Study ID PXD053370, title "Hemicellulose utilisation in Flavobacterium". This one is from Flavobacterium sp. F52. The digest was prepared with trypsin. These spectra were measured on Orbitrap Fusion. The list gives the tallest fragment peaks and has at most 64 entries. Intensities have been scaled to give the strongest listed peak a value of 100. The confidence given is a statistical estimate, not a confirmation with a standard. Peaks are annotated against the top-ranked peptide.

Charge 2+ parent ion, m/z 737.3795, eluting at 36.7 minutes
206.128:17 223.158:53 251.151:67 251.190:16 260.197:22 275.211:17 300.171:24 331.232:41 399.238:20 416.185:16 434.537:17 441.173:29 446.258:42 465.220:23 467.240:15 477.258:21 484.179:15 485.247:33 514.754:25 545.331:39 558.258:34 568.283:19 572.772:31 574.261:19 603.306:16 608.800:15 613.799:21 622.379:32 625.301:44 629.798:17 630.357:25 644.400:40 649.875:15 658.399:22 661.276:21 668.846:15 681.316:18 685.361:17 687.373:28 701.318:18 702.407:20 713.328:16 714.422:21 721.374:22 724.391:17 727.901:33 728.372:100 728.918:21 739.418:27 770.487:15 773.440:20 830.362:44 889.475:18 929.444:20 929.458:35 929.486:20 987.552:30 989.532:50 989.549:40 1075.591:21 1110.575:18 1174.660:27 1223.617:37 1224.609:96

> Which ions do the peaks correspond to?
260.197: y_2+
331.232: y_3+
446.258: y_4+
545.331: y_5+
644.400: y_6+
773.440: y_7+
989.532: y_9+
1223.617: y_11+
668.846: y_12++
251.151: b_2+
485.247: b_4+
701.318: b_6+
830.362: b_7+
929.444: b_8+
465.220: b_8++
514.754: b_9++
603.306: y_11-H2O++
467.240: b_4-H2O+
568.283: b_5-H2O+
223.158: a_2+
728.372: p-H2O++

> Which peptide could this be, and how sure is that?
HLSFTDEVVDAIK
Confidence in the match: high

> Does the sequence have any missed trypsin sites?
None present.